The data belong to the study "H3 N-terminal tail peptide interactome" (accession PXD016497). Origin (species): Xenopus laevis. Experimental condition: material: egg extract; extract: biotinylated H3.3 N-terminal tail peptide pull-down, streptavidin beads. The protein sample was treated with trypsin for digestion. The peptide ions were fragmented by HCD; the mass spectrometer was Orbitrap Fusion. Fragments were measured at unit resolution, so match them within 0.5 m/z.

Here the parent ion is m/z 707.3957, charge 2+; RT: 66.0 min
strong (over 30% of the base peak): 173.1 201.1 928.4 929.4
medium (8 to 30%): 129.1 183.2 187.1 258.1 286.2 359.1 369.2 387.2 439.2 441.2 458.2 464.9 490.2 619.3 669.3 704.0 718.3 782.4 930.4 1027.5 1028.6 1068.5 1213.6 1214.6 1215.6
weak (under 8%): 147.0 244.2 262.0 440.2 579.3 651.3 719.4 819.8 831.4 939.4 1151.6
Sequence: SLGEVPIVETELK
Match confidence: 99%
Modified residues: none; Mass error: +0.4 ppm; Intensity explained: 73%
Explained peaks: 129.1 y1-H2O, 147.0 y1, 173.1 a2, 183.2 b2-H2O, 201.1 b2, 258.1 b3, 359.1 a4, 369.2 b4-H2O, 387.2 b4, 458.2 a5, 464.9 y8++, 490.2 y4, 579.3 y10++, 619.3 y5, 718.3 y6, 831.4 y7, 928.4 y8, 929.4 y8 iso1, 1027.5 y9, 1028.6 y9 iso1, 1213.6 y11, 1214.6 y11 iso1